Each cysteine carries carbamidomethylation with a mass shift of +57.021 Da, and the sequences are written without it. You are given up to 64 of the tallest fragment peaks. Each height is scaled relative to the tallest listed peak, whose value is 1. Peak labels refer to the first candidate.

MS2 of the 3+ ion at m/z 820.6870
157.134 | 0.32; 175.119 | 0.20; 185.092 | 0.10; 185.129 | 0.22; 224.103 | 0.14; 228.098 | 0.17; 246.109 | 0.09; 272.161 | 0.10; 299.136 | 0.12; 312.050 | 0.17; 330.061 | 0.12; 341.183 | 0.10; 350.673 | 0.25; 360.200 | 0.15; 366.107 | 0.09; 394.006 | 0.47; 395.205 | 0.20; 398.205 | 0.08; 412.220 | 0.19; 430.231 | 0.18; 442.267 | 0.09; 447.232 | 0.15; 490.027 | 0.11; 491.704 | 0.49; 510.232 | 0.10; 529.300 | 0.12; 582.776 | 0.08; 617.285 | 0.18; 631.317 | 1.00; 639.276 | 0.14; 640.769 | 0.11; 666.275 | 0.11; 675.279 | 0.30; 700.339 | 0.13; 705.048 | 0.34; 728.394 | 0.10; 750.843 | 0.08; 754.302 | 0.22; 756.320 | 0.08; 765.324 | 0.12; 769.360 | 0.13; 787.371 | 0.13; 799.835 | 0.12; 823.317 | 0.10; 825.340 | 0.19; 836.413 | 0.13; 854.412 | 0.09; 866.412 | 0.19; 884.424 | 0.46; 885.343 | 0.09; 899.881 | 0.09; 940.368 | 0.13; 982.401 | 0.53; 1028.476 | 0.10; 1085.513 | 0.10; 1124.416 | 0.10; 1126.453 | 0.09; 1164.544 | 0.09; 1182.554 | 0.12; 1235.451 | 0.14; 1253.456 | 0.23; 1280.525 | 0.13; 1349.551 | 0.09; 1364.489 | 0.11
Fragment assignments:
  175.12 y1
  360.20 y3
  447.23 y4
  631.32 y6
  885.34 y8
  982.40 y9
  491.70 y9²⁺
  1126.45 y11
  1280.53 y13
  640.77 y13²⁺
  823.32 y16²⁺
  185.13 b2
  272.16 b3
  430.23 b5
  529.30 b6
  728.39 b8
  700.34 y7-H3PO4
  350.67 y7-H3PO4²⁺
  787.37 y8-H3PO4
  884.42 y9-H3PO4
  1028.48 y11-H3PO4
  1182.55 y13-H3PO4
  1349.55 y14-H3PO4
  675.28 y14-H3PO4²⁺
  341.18 b4-H2O
  412.22 b5-H2O
  157.13 a2
  185.09 int. SP
  228.10 int. SSA-H2O
  246.11 int. SSA
  299.14 int. PGGS
  366.11 int. PTS(ph)
Peptide: ALSSAVQASPTS(ph)PGGSPSS(ph)PSSGQR, probability 95%
Chemical formula: C93H156N30O44P2
Monoisotopic mass: 2459.0367 Da
Precursor mass error: +1.0 ppm
Explained intensity: 58%
Observed mass: 2459.039 Da

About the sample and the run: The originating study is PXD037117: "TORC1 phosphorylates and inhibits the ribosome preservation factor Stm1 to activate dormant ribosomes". Species in the dataset: Saccharomyces cerevisiae and Homo sapiens. Recorded for this sample: extract: phosphopeptides (Fe(III)-IMAC enrichment). The instrument used was Orbitrap Fusion Lumos.